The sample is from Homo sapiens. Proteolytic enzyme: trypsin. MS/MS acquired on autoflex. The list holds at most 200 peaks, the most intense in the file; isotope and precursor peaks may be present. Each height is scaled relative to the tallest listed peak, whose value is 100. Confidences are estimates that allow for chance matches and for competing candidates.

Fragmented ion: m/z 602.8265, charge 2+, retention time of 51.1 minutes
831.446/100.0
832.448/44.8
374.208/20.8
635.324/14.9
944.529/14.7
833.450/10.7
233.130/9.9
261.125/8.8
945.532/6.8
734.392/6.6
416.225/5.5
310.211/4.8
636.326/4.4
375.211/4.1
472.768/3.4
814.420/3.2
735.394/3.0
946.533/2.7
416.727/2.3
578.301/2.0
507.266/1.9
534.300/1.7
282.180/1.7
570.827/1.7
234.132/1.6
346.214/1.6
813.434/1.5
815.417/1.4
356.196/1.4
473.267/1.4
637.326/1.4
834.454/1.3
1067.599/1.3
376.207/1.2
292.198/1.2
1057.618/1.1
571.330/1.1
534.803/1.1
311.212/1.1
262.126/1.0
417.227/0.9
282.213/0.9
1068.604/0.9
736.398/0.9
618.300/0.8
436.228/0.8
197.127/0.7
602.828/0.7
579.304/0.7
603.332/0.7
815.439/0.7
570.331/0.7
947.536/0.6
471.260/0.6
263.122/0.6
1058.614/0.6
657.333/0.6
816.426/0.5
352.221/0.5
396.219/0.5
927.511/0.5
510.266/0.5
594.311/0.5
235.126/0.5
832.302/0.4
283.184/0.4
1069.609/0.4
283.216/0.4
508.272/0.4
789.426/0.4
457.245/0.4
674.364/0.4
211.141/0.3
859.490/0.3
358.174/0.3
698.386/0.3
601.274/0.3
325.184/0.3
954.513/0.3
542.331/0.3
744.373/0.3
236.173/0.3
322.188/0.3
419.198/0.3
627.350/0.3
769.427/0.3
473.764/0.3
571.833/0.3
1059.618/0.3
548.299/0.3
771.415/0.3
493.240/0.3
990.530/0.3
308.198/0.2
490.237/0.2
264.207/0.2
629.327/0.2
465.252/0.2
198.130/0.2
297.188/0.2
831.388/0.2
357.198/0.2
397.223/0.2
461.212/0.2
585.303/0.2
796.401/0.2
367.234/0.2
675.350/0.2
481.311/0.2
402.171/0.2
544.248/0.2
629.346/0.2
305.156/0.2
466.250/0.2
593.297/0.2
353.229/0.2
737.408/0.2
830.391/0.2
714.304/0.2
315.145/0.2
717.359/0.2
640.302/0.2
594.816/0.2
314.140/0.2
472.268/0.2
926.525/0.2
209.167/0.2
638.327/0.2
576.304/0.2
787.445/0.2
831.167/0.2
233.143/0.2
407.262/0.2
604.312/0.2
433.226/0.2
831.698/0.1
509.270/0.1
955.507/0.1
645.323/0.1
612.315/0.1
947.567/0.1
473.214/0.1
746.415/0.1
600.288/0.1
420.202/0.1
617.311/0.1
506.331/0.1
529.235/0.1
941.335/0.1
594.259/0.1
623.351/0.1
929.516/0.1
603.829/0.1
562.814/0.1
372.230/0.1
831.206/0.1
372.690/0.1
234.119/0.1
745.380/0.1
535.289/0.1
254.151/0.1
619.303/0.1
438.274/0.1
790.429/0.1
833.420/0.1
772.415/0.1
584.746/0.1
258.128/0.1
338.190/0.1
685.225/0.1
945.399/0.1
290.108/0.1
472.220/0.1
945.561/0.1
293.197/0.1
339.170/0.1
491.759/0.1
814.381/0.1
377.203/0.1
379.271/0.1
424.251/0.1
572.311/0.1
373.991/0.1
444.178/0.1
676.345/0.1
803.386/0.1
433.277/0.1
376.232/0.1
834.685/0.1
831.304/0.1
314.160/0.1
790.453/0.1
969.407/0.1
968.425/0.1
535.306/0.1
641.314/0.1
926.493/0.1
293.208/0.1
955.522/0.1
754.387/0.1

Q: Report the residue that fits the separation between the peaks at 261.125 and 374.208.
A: Taking the difference yields 113.083, in agreement with leucine or isoleucine (L/I), residue mass 113.084.

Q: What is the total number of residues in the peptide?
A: Peptide length = 11 residues.

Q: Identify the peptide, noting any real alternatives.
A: M(ox)ILPVGAANFR
Probability correct: 99%

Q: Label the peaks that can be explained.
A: b2-CH4SO at 197.127, b2-CH4SO+i at 198.130, internal-LP at 211.141, a2 at 233.130, a2+i at 234.132, internal-PVG at 254.151, b2 at 261.125, b2+i at 262.126, y2-NH3 at 305.156, b3-CH4SO at 310.211, b3-CH4SO+i at 311.212, y2 at 322.188, internal-PVGA at 325.184, a3 at 346.214, b3-H2O at 356.196, b3-H2O+i at 357.198, internal-LPVG at 367.234, b3 at 374.208, b3+i at 375.211, b4-CH4SO at 407.262, y8²⁺ at 416.225, y8²⁺+i at 416.727, y8²⁺+2i at 417.227, y3-NH3 at 419.198, y3-NH3+i at 420.202, y3 at 436.228, b4 at 471.260, b4+i at 472.268, y9²⁺ at 472.768, y9²⁺+i at 473.267, y9²⁺+2i at 473.764, y4-NH3 at 490.237, b5-CH4SO at 506.331, y4 at 507.266, y4+i at 508.272, internal-PVGAAN at 510.266, b5 at 570.331, precursor-CH4SO²⁺ at 570.827, precursor-CH4SO²⁺+i at 571.330, precursor-CH4SO²⁺+2i at 571.833, y5 at 578.301, y5+i at 579.304, precursor-NH3²⁺ at 594.311, precursor-NH3²⁺+i at 594.816, precursor²⁺ at 602.828, precursor²⁺+i at 603.332, precursor²⁺+2i at 603.829, y6-NH3 at 618.300, y6-NH3+i at 619.303, b6 at 627.350, y6 at 635.324, y6+i at 636.326, y6+2i at 637.326, y6+3i at 638.327, b7 at 698.386, y7-NH3 at 717.359, y7 at 734.392, y7+i at 735.394, y7+2i at 736.398, b8 at 769.427, y8-NH3 at 814.420, y8-NH3+i at 815.417, y8-NH3+2i at 816.426, y8 at 831.446, y8+i at 832.448, y8+2i at 833.450, y8+3i at 834.454, y9-NH3 at 927.511, y9 at 944.529, y9+i at 945.532, y9+2i at 946.533, y9+3i at 947.536, y10 at 1057.618, y10+i at 1058.614, y10+2i at 1059.618

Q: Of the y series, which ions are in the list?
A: y2, y3, y4, y5, y6, y7, y8, y9 and y10.

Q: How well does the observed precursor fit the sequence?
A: The calculated value is m/z 602.8290, and the resulting error is -4.1 ppm.